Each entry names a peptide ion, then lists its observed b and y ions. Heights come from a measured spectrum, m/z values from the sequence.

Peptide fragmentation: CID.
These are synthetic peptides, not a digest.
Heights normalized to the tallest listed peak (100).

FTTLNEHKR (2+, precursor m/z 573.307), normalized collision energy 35
<pre>
440.273:100 = y3
449.249:100 = y7 2+
683.358:100 = y5
499.773:71 = y8 2+
249.123:43 = b2
706.341:43 = b6
796.442:43 = y6
897.490:43 = y7
175.119:29 = y1
303.214:29 = y2
398.725:29 = y6 2+
843.400:29 = b7
971.495:29 = b8
998.538:29 = y8
486.251:14 = b8 2+
</pre>

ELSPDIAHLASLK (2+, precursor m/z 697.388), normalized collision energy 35
<pre>
576.325:100 = y11 2+
532.809:90 = y10 2+
1064.610:50 = y10
739.446:32 = y7
668.409:20 = y6
852.530:16 = y8
1151.642:16 = y11
567.793:15 = b11 2+
632.867:10 = y12 2+
418.266:9 = y4
531.350:8 = y5
347.229:6 = y3
484.282:6 = y9 2+
524.277:6 = b10 2+
655.330:6 = b6
1047.547:6 = b10
967.557:5 = y9
976.510:5 = b9
330.166:4 = b3
427.219:4 = b4
624.335:4 = b12 2+
1247.663:4 = b12
243.134:3 = b2
542.246:3 = b5
863.426:3 = b8
726.367:2 = b7
1134.579:2 = b11
</pre>

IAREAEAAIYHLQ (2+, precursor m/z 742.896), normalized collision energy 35
<pre>
670.352:100 = b6
613.320:94 = b11 2+
1088.573:46 = b10
925.510:31 = b9
560.283:13 = y4
812.426:9 = b8
1225.632:8 = b11
397.219:7 = y3
673.367:5 = y5
815.441:5 = y7
260.160:2 = y2
463.259:2 = b9 2+
541.309:2 = b5
544.790:2 = b10 2+
650.836:2 = y11 2+
1338.716:2 = b12
341.230:1 = b3
406.717:1 = b8 2+
1015.521:1 = y9
1144.563:1 = y10
</pre>